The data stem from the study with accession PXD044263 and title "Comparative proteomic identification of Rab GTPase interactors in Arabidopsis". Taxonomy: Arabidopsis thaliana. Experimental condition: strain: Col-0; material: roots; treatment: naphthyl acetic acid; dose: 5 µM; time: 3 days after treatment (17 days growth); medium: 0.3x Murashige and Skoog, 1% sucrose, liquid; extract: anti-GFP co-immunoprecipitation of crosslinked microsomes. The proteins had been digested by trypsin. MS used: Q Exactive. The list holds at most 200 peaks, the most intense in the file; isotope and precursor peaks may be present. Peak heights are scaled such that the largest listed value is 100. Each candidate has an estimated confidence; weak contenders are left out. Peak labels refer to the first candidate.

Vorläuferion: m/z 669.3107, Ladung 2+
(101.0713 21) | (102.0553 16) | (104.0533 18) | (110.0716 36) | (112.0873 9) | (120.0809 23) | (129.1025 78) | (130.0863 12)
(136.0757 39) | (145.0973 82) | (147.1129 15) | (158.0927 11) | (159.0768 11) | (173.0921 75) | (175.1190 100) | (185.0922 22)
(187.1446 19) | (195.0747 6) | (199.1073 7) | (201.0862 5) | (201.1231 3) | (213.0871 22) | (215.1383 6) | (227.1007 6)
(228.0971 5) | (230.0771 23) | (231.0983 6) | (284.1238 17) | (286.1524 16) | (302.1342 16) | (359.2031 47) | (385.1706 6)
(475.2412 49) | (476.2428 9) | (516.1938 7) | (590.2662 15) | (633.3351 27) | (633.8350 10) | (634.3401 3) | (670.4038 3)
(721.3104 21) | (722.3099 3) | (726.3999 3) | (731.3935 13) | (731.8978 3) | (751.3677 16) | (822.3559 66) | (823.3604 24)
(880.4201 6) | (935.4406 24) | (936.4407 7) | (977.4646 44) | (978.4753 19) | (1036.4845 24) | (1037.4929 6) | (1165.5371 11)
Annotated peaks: y1 (175.1190), y3 (475.2412), y4 (590.2662), y5 (721.3104), y6 (822.3559), y7 (935.4406), y8 (1036.4845), y9 (1165.5371), b2 (173.0921), b3 (302.1342), y1-NH3 (158.0927), b3-H2O (284.1238), b4-H2O (385.1706), a2 (145.0973), internal TL-CO (187.1446), internal AE (201.0862), internal ET-H2O (213.0871), internal TL (215.1383), internal ET (231.0983), E immonium (102.0553), M immonium (104.0533), H immonium (110.0716), R-NH3 immonium (112.0873), Y immonium (136.0757), y3 isotope (476.2428), y5 isotope (722.3099), y6 isotope (823.3604), y7 isotope (936.4407), y8 isotope (1037.4929)
Rank 1: TAETLTMDYHR
Estimated confidence: 99%
Calculated monoisotopic mass: 1336.6082 Da
Share of listed intensity explained: 62%
Bonds covered: 8 of 10
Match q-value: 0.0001
Precursor neutral mass: 1336.607 Da